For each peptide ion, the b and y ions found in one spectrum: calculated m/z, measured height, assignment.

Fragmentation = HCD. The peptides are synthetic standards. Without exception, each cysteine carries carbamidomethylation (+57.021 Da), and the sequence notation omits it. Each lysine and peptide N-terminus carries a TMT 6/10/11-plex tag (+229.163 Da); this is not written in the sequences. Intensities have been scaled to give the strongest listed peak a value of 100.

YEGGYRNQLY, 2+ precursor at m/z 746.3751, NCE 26
182.081|4 y1;
295.165|6 y2;
393.234|25 b1;
478.245|20 b6 2+;
522.276|38 b2;
535.267|28 b7 2+;
579.298|7 b3;
599.296|43 b8 2+;
636.319|13 b4;
655.838|100 b9 2+;
693.368|4 y5;
799.382|22 b5;
856.431|5 y6;
913.453|10 y7;
955.484|5 b6;
970.474|51 y8;
1099.517|27 y9

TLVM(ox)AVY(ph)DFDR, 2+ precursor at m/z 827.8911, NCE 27
175.119|100 y1;
290.146|13 y2;
331.218|38 b1;
437.214|96 y3;
444.302|43 b2;
543.370|58 b3;
552.241|6 y4;
690.406|20 b4;
761.443|13 b5;
860.511|24 b6;
894.339|8 y6;
965.376|22 y7;
1112.412|21 y8;
1211.480|16 y9;
1218.568|41 b8;
1324.564|12 y10;
1365.636|6 b9;
1480.663|27 b10

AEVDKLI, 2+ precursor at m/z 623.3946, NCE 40
301.207|34 b1;
430.250|61 b2;
473.295|2 y6 2+;
501.305|42 b5 2+;
529.318|25 b3;
557.847|22 b6 2+;
602.444|68 y3;
644.345|100 b4;
717.471|13 y4;
816.539|12 y5;
945.582|12 y6

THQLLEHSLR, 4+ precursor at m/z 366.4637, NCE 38
175.119|78 y1;
234.642|15 b2 2+;
256.651|21 y4 2+;
288.203|27 y2;
298.671|100 b3 2+;
331.218|56 b1;
355.213|19 b4 2+;
375.235|93 y3;
377.714|4 y6 2+;
378.212|4 y9 3+;
468.277|64 b2;
512.294|33 y4;
596.335|18 b3;
641.337|21 y5;
709.419|5 b4;
754.421|15 y6